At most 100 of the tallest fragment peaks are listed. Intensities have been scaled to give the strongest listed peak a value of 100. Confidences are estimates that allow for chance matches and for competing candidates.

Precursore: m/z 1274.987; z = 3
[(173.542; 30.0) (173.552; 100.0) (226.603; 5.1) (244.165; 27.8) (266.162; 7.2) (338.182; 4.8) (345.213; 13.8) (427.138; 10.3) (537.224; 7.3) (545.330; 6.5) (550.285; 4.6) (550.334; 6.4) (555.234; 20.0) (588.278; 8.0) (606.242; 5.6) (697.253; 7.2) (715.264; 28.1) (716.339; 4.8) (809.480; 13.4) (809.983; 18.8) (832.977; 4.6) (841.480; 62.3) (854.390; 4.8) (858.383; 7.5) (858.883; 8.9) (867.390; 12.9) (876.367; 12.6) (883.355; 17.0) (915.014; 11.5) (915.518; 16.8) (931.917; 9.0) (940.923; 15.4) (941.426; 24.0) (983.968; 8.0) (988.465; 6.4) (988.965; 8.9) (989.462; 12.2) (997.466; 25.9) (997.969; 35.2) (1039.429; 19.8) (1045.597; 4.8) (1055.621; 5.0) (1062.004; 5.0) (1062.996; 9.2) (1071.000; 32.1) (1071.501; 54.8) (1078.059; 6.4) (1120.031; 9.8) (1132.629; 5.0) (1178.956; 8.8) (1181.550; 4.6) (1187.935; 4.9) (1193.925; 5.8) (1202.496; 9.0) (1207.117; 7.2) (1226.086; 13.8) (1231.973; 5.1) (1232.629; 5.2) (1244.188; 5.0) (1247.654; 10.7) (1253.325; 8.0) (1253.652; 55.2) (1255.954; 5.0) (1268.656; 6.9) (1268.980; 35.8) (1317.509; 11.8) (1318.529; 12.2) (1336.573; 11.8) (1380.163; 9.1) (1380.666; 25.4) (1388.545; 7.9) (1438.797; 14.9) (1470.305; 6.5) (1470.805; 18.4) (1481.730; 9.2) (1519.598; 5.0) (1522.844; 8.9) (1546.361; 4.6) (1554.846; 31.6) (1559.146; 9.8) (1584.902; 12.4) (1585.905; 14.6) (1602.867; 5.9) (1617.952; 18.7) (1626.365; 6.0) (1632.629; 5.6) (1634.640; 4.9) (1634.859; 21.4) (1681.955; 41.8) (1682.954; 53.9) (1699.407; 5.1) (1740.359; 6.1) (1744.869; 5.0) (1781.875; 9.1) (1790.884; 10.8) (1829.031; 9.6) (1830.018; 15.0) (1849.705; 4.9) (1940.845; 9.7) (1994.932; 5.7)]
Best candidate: EC(+57.02)HKC(+57.02)PAPNLEGGPSVFIFPPNIKDVLM(+15.99)ISLTPK isolated at M+1
Confidence: strong, 90%
Molecular formula: C172H273N43O49S3 | Share of listed intensity explained: 58% | Bonds covered: 14 of 33 | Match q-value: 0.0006 | Precursor neutral mass: 3821.939 Da (M+1 peak) | Residues whose order the peaks leave open: E1-H3, P6-A7, P8-E11, G12-V16, P21-K24, D25-I29, S30-L31, P33-K34
Identified fragments:
| m/z | ion |
|---|---|
| 244.165 | y2 |
| 345.213 | y3 |
| 427.138 | b3 |
| 537.224 | b4-H2O |
| 545.330 | y5 |
| 550.334 | internal PPNIK |
| 555.234 | b4 |
| 697.253 | b5-H2O |
| 715.264 | b5 |
| 809.480 | y15-CH4SO++ |
| 809.983 | y15-CH4SO++ isotope |
| 841.480 | y15++ |
| 858.383 | b16-H2O++ |
| 858.883 | b16-NH3++ |
| 867.390 | b16++ |
| 883.355 | b7 |
| 915.014 | y16++ |
| 915.518 | y16++ isotope |
| 931.917 | b17-H2O++ |
| 940.923 | b17++ |
| 941.426 | b17++ isotope |
| 988.465 | b18-H2O++ |
| 988.965 | b18-H2O++ isotope |
| 989.462 | b18-H2O++ 2nd isotope |
| 997.466 | b18++ |
| 997.969 | b18++ isotope |
| 1062.004 | b19-H2O++ |
| 1071.000 | b19++ |
| 1071.501 | b19++ isotope |
| 1132.629 | y10 |
| 1253.325 | prec-CH4SO+++ |
| 1253.652 | prec-CH4SO+++ isotope |
| 1268.656 | prec-H2O+++ |
| 1268.980 | prec-NH3+++ |
| 1336.573 | b11 |
| 1470.305 | y27++ |
| 1470.805 | y27++ isotope |
| 1584.902 | y14 |
| 1585.905 | y14 isotope |
| 1617.952 | y15-CH4SO |
| 1681.955 | y15 |
| 1682.954 | y15 isotope |
| 1829.031 | y16 |

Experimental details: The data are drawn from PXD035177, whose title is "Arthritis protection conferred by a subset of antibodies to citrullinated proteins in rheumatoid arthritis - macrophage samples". Derived from Mus musculus. Conditions of this sample: material: macrophage protein extract; treatment: LPS stimulation overnight; dose: 500 ng/ml LPS; extract: immunoprecipitation with biotinylated monoclonal antibody. The digest was prepared with trypsin. Peptides were fragmented with HCD and the spectra were recorded on Orbitrap Fusion Lumos.